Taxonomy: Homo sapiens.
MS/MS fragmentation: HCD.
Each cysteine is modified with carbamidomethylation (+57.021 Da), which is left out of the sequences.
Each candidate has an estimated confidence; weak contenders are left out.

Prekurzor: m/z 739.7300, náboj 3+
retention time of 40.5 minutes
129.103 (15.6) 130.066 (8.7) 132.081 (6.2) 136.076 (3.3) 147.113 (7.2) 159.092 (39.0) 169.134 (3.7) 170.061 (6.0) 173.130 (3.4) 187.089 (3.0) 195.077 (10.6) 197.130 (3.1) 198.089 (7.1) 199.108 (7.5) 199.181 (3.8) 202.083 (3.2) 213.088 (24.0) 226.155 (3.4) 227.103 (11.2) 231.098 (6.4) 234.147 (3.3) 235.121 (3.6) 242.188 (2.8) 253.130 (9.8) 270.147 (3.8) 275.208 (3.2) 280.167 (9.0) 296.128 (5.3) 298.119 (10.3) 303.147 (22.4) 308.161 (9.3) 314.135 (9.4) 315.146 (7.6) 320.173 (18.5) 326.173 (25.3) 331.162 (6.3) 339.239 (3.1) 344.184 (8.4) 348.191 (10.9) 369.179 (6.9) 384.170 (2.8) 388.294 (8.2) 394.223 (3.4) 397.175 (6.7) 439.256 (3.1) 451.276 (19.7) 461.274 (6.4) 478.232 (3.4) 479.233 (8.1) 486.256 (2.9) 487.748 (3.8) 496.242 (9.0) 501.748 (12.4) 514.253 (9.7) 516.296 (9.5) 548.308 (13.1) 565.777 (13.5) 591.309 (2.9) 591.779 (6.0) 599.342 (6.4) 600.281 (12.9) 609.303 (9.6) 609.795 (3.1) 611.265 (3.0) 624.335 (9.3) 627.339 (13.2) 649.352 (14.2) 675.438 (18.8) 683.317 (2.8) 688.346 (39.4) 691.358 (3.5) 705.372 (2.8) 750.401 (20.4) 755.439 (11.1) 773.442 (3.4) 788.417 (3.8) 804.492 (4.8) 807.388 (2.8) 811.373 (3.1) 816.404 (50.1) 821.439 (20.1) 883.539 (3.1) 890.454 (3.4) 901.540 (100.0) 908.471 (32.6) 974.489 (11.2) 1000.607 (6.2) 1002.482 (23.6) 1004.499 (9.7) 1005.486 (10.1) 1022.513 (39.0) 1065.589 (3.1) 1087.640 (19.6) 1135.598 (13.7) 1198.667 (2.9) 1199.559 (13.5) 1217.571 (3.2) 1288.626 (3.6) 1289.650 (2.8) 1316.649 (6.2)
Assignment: YRPVGDQWQSVPESTVLKK
Conf.: high
Modified residues: none; Calculated mass: 2216.1590 Da; Error: +4.1 ppm; Bond coverage: 13 of 18; Protein: tRNA (guanine-N(7)-)-methyltransferase non-catalytic subunit WDR4 (WDR4, P57081); Protein positions: 317-335; Species: Homo sapiens; Order not shown by the fragments: Y1-R2, P3-V4, G5-D6, S14-V16
What each peak is:
  129.103 y1-H2O
  136.076 imm(Y)
  147.113 y1
  159.092 imm(W)
  169.134 int(PV-CO)
  197.130 int(PV)
  199.108 int(PE-CO)
  227.103 int(PE)
  242.188 int(LK)
  275.208 y2
  296.128 int(PES-H2O)
  303.147 b2-NH3
  308.161 int(VPE-H2O)
  314.135 int(PES)
  315.146 int(QW)
  320.173 b2
  326.173 int(VPE)
  369.179 int(PVGD)
  388.294 y3
  451.276 y8^2
  501.748 b8^2
  514.253 int(PESTV)
  516.296 b4
  565.777 b9^2
  599.342 y11-H2O^2
  600.281 b10-H2O^2
  627.339 int(PESTVL)
  675.438 y6
  683.317 int(PVGDQW)
  688.346 b6
  804.492 y7
  816.404 b7
  883.539 y8-H2O
  901.540 y8
  974.489 a8
  1000.607 y9
  1002.482 b8
  1087.640 y10
  1198.667 y11-NH3
  1199.559 b10-H2O
  1217.571 b10
  1316.649 b11